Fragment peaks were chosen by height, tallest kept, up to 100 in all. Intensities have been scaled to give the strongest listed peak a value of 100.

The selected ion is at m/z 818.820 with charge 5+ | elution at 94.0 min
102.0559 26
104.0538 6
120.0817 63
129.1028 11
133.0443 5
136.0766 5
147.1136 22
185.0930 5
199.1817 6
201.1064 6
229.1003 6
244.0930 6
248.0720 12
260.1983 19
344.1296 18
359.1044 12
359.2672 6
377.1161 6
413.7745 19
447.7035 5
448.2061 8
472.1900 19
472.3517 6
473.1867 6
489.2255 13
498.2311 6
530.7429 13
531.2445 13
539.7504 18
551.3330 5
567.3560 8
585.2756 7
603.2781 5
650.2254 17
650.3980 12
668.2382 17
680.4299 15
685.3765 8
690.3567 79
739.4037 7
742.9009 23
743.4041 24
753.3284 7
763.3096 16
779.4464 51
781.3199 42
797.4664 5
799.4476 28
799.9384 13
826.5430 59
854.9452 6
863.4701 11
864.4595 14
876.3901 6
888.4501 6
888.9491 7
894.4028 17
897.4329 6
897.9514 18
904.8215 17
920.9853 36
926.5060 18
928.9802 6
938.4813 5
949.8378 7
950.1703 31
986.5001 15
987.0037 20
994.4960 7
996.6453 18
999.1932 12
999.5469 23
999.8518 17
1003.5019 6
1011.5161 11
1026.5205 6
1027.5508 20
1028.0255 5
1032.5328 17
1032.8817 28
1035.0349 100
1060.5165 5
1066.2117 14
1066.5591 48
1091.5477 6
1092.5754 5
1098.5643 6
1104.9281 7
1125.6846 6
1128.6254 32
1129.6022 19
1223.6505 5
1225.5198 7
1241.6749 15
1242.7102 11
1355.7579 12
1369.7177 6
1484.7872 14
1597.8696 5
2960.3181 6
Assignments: 147.1136 = y1 +K, 260.1983 = y2 +I, 359.2672 = y3 +V, 472.3517 = y4 +L, 826.5430 = y7 +PEK, 413.7745 = y7^2, 996.6453 = y9 +GL, 1125.6846 = y10 +E, 685.3765 = y12^2 +DE, 1484.7872 = y13 +D, 742.9009 = y13^2, 1597.8696 = y14 +L, 799.4476 = y14^2, 863.4701 = y15^2 +Q, 920.9853 = y16^2 +D, 986.5001 = y17^2 +M, 1035.0349 = y18^2 +P, 690.3567 = y18^3, 949.8378 = y25^3, 1032.5328 = y27^3 +TF, 1066.2117 = y28^3 +T, 248.0720 = b2 +C[Carbamidomethyl]S, 377.1161 = b3 +E, 668.2382 = b6 +GSF, 781.3199 = b7 +L, 894.4028 = b8 +L, 1011.5161 = b18^2, 129.1028 = y1-H2O, 854.9452 = y15-NH3^2, 1026.5205 = y18-NH3^2, 359.1044 = b3-H2O, 650.2254 = b6-H2O, 763.3096 = b7-H2O, 876.3901 = b8-H2O, 888.4501 = b16-H2O^2, 888.9491 = b16-NH3^2, 938.4813 = b17-NH3^2, 133.0443 = a1, 753.3284 = a7, 201.1064 = PM-CO internal, 229.1003 = PM internal, 244.0930 = DQ internal, 344.1296 = PMD internal, 472.1900 = PMDQ internal, 473.1867 = LDDE internal, 551.3330 = PRPVT internal, 567.3560 = PEKLV internal, 585.2756 = PMDQL internal, 650.3980 = PRPVTV internal, 102.0559 = Imm-E, 104.0538 = Imm-M, 120.0817 = Imm-F, 743.4041 = y13^2 M+1, 987.0037 = y17^2 M+1
Sequence: C[Carbamidomethyl]SEGSFLLTTFPRPVTVEPMDQLDDEEGLPEKLVIK - 0.99
Monoisotopic mass: 4089.0326 Da | Matched intensity: 61% | Backbone bonds with an ion: 21 of 35 | From protein: Non-POU domain-containing octamer-binding protein (NONO, Q15233) | Location: 208-243 | Taxon: Homo sapiens | Observed mass: 4089.064 Da

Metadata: The sample comes from Homo sapiens. Conditions of this sample: extract: whole proteome; method: triplex SILAC (light/medium/heavy), basic reversed-phase fractionation, Q Exactive; silac mix: light DMSO, medium lenalidomide 1 uM, heavy lenalidomide 10 uM; fraction: 14. The proteins had been digested by trypsin. The technique used to fragment the peptides was HCD.